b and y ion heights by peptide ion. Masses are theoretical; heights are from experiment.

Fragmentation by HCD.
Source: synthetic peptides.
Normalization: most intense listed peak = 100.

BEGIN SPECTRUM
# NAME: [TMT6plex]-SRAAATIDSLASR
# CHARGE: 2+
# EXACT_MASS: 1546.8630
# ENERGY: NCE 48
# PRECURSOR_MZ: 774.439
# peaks
175.1190 | 100 y1; 262.1510 | 13 y2; 317.2022 | 16 b1; 333.1881 | 9 y3;
394.2348 | 13 b6^2; 446.2722 | 4 y4; 450.7769 | 6 b7^2; 473.3033 | 13 b2;
508.2903 | 81 b8^2; 533.3042 | 77 y5; 544.3405 | 9 b3; 551.8063 | 11 b9^2;
648.3311 | 5 y6; 686.4147 | 6 b5; 787.4623 | 12 b6; 1015.5734 | 31 b8
END SPECTRUM

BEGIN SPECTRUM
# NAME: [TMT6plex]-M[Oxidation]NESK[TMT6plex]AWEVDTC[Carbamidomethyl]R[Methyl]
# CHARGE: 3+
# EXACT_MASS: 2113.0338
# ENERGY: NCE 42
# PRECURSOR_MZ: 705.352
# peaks
189.1346 | 51 y1; 349.1653 | 8 y2; 377.2056 | 3 b1; 450.2129 | 100 y3;
532.7942 | 3 b5^2; 565.2399 | 9 y4; 568.3127 | 3 b6^2; 661.3524 | 6 b7^2;
664.3083 | 15 y5; 704.3662 | 9 y9^2; 725.8737 | 4 b8^2; 747.8823 | 10 y10^2;
793.3509 | 9 y6; 812.4036 | 3 y11^2; 832.9213 | 2 b10^2; 869.4250 | 12 y12^2;
979.4302 | 11 y7; 1050.4673 | 10 y8; 1407.7252 | 1 y9
END SPECTRUM

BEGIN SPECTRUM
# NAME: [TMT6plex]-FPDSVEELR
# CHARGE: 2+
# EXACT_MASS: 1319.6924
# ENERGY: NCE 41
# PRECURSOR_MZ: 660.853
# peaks
175.1190 | 100 y1; 288.2030 | 96 y2; 377.2386 | 64 b1; 417.2456 | 25 y3;
474.2914 | 2 b2; 546.2882 | 7 y4; 589.3184 | 49 b3; 645.3566 | 6 y5;
676.3503 | 45 b4; 732.3887 | 82 y6; 775.4188 | 19 b5; 847.4156 | 10 y7;
904.4614 | 21 b6; 944.4683 | 44 y8; 1033.5039 | 8 b7
END SPECTRUM

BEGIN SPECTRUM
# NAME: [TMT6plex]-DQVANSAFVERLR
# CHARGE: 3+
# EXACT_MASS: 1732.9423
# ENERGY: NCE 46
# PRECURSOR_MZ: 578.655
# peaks
175.1190 | 68 y1; 222.6557 | 10 y3^2; 288.2030 | 18 y2; 336.7112 | 2 y5^2;
345.1971 | 38 b1; 410.2454 | 10 y6^2; 444.3041 | 5 y3; 445.7640 | 3 y7^2;
473.2557 | 100 b2; 489.2800 | 4 y8^2; 572.3242 | 54 b3; 581.8200 | 3 y10^2;
631.3542 | 2 y11^2; 643.3613 | 31 b4; 672.4152 | 4 y5; 695.3835 | 4 y12^2;
723.8806 | 1 b11^2; 757.4042 | 14 b5; 780.4226 | 1 b12^2; 819.4835 | 3 y6;
844.4362 | 5 b6; 890.5207 | 2 y7; 915.4733 | 2 b7; 977.5527 | 1 y8;
1091.5956 | 1 y9; 1162.6327 | 2 y10
END SPECTRUM

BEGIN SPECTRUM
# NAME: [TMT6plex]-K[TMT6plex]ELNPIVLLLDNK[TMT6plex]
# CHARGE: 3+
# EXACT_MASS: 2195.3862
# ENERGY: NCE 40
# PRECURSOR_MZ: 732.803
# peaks
294.2177 | 2 b1^2; 358.7390 | 19 b2^2; 376.2757 | 11 y1; 415.2810 | 13 b3^2;
472.3025 | 100 b4^2; 472.8026 | 33 y6^2; 490.3187 | 39 y2; 520.8289 | 71 b5^2;
577.3709 | 71 b6^2; 587.4281 | 4 b1; 605.3456 | 27 y3; 626.9051 | 46 b7^2;
627.4052 | 24 y9^2; 683.4471 | 10 b8^2; 716.4707 | 6 b2; 718.4297 | 29 y4;
829.5547 | 5 b3; 831.5137 | 19 y5; 943.5977 | 24 b4; 944.5978 | 25 y6;
1040.6505 | 2 b5; 1043.6663 | 11 y7; 1153.7345 | 5 b6; 1252.8030 | 3 b7;
1253.8031 | 4 y9; 1365.8870 | 1 b8
END SPECTRUM

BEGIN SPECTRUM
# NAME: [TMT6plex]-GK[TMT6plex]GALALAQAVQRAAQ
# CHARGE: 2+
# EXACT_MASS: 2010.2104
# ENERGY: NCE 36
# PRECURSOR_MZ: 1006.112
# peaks
147.0764 | 17 y1; 218.1135 | 4 y2; 287.1917 | 11 b1; 445.2518 | 15 y4;
570.8789 | 37 b8^2; 573.3104 | 18 y5; 634.9082 | 87 b9^2; 644.4496 | 37 b2;
670.4268 | 100 b10^2; 672.3787 | 12 y6; 701.4710 | 18 b3; 719.9609 | 44 b11^2;
743.4158 | 17 y7; 772.5081 | 35 b4; 783.9902 | 28 b12^2; 862.0408 | 50 b13^2;
863.0203 | 18 y15^2; 871.4744 | 16 y8; 885.5922 | 36 b5; 897.5593 | 38 b14^2;
933.0779 | 45 b15^2; 956.6293 | 43 b6; 1055.5956 | 19 y10; 1069.7134 | 35 b7;
1126.6327 | 27 y11; 1140.7505 | 27 b8; 1239.7168 | 21 y12; 1268.8091 | 25 b9;
1310.7539 | 8 y13; 1339.8462 | 22 b10; 1367.7754 | 32 y14; 1438.9146 | 15 b11;
1725.0333 | 6 y15
END SPECTRUM

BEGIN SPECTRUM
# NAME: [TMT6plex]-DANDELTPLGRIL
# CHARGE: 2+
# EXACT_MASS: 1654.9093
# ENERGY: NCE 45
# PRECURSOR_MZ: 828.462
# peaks
132.1019 | 1 y1; 245.1860 | 7 y2; 345.1971 | 74 b1; 401.2871 | 6 y3;
416.2343 | 18 b2; 458.3085 | 9 y4; 530.2772 | 22 b3; 571.3926 | 2 y5;
645.3041 | 100 b4; 668.4454 | 21 y6; 706.3726 | 2 b11^2; 769.4930 | 7 y7;
774.3467 | 86 b5; 882.5771 | 9 y8; 887.4308 | 24 b6; 988.4785 | 10 b7;
1011.6197 | 18 y9; 1126.6466 | 2 y10; 1198.6154 | 4 b9; 1240.6896 | 1 y11;
1311.7267 | 8 y12
END SPECTRUM

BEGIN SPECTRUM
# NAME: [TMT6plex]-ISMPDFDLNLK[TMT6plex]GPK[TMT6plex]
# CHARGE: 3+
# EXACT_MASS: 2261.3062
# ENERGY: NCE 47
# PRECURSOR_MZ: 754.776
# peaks
343.2543 | 67 b1; 376.2757 | 30 y1; 430.2863 | 100 b2; 444.3076 | 5 y4^2;
473.3285 | 37 y2; 500.8496 | 6 y5^2; 530.3500 | 51 y3; 557.8711 | 3 y6^2;
561.3268 | 35 b3; 614.4131 | 6 y7^2; 745.4608 | 1 y9^2; 773.4065 | 23 b5;
887.6078 | 6 y4; 920.4749 | 2 b6; 1000.6919 | 1 y5; 1035.5018 | 16 b7;
1262.6288 | 3 b9
END SPECTRUM

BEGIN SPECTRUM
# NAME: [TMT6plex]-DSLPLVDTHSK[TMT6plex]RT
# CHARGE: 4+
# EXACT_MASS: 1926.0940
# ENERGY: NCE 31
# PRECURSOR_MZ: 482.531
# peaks
286.5100 | 1 y5^3; 320.1926 | 4 y6^3; 345.1971 | 4 b1; 358.5349 | 2 y7^3;
360.7319 | 4 y4^2; 391.5577 | 5 y8^3; 429.2614 | 9 y5^2; 432.2292 | 48 b2;
461.6033 | 41 y10^3; 479.7852 | 41 y6^2; 537.2987 | 71 y7^2; 545.3132 | 98 b3;
586.8329 | 100 y8^2; 642.3660 | 2 b4; 643.3749 | 41 y9^2; 691.9013 | 33 y10^2;
755.4501 | 13 b5
END SPECTRUM

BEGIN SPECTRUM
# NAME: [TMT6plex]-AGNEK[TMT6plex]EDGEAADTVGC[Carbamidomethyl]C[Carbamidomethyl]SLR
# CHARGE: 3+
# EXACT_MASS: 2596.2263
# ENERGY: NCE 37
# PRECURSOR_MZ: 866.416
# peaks
175.1190 | 27 y1; 288.2030 | 5 y2; 301.2073 | 15 b1; 358.2288 | 5 b2;
375.2350 | 5 y3; 472.2717 | 5 b3; 479.7897 | 8 b5^2; 535.2657 | 6 y4;
544.3110 | 14 b6^2; 601.3143 | 16 b4; 601.8245 | 100 b7^2; 630.3353 | 7 b8^2;
694.8565 | 32 b9^2; 730.3751 | 20 b10^2; 752.3178 | 17 y6; 765.8937 | 11 b11^2;
823.4071 | 51 b12^2; 851.3862 | 11 y7; 873.9310 | 20 b13^2; 923.4651 | 7 b14^2;
951.9759 | 8 b15^2; 952.4339 | 54 y8; 998.9669 | 7 y16^2; 1031.9912 | 2 b16^2;
1063.4882 | 3 y17^2; 1067.4608 | 12 y9; 1120.5096 | 2 y18^2; 1138.4979 | 11 y10;
1149.0204 | 8 y19^2; 1155.5226 | 2 b18^2; 1209.5350 | 14 y11; 1212.0646 | 13 b19^2;
1338.5776 | 3 y12; 1395.5991 | 36 y13; 1510.6261 | 5 y14; 1639.6687 | 3 y15
END SPECTRUM

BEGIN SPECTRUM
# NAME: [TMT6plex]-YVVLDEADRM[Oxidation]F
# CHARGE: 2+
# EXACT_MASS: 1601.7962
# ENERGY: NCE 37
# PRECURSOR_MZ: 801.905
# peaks
166.0863 | 4 y1; 313.1216 | 3 y2; 393.2336 | 78 b1; 469.2228 | 11 y3;
492.3019 | 74 b2; 591.3704 | 66 b3; 645.8482 | 38 b9^2; 655.2868 | 3 y5;
704.4544 | 36 b4; 719.3659 | 3 b10^2; 784.3294 | 10 y6; 819.4814 | 100 b5;
899.3564 | 2 y7; 948.5240 | 37 b6; 1012.4404 | 3 y8; 1019.5611 | 14 b7;
1111.5088 | 4 y9; 1134.5880 | 43 b8; 1210.5773 | 3 y10
END SPECTRUM

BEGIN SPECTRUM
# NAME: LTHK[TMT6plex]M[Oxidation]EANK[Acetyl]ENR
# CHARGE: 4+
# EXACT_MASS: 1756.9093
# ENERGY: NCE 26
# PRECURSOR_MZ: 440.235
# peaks
175.1190 | 12 y1; 215.1390 | 2 b2; 289.1619 | 100 y2; 294.6586 | 25 y4^2;
329.1828 | 5 b6^3; 351.6801 | 3 y5^2; 352.1979 | 4 b3; 352.8618 | 5 b7^3;
355.2315 | 7 b4^2; 390.8761 | 3 b8^3; 418.2045 | 79 y3; 428.7492 | 11 b5^2;
447.5780 | 26 b9^3; 451.7200 | 3 y7^2; 469.5802 | 10 y9^3; 493.2705 | 37 b6^2;
528.7891 | 32 b7^2; 548.9490 | 6 y11^3; 585.8105 | 66 b8^2; 588.3100 | 23 y4;
670.8633 | 13 b9^2; 702.3529 | 11 y5
END SPECTRUM